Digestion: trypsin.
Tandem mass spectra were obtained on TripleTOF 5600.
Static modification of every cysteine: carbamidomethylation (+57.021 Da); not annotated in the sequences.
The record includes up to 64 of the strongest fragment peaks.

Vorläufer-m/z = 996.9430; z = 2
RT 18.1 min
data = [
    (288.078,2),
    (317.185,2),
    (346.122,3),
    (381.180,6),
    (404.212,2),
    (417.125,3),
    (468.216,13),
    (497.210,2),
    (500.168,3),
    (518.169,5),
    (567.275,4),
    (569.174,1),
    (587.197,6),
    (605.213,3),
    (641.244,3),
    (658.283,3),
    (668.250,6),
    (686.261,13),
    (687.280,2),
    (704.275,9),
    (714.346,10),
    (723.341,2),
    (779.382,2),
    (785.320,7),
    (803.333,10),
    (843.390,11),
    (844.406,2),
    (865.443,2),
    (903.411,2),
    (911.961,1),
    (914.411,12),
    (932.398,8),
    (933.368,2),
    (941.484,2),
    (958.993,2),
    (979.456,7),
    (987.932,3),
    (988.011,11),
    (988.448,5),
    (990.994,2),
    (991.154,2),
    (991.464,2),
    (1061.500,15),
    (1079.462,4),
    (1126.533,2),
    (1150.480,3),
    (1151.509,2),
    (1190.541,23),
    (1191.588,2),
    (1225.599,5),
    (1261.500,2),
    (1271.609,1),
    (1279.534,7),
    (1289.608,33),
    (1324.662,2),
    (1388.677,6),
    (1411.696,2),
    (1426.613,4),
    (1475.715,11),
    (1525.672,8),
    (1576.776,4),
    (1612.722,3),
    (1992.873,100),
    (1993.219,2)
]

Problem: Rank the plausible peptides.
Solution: DGDETSVVEFAEFVSSM(ox)K 99%

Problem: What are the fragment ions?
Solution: y3+ = 381.18; y4+ = 468.22; y5+ = 567.28; y6+ = 714.35; y7+ = 843.39; y8+ = 914.41; y9+ = 1061.50; y10+ = 1190.54; y11+ = 1289.61; y12+ = 1388.68; y13+ = 1475.72; y14+ = 1576.78; b3+ = 288.08; b4+ = 417.13; b5+ = 518.17; b6+ = 605.21; b7+ = 704.28; b8+ = 803.33; b9+ = 932.40; b10+ = 1079.46; b11+ = 1150.48; b12+ = 1279.53; b13+ = 1426.61; b14+ = 1525.67; b15+ = 1612.72; y3-CH4SO+ = 317.19; y4-CH4SO+ = 404.21; y11-H2O+ = 1271.61; y15-H2O++ = 844.41; b5-H2O+ = 500.17; b6-H2O+ = 587.20; b7-H2O+ = 686.26; b8-H2O+ = 785.32; b12-H2O+ = 1261.50; prec-H2O++ = 987.93; prec+ = 1992.87; internal-DET = 346.12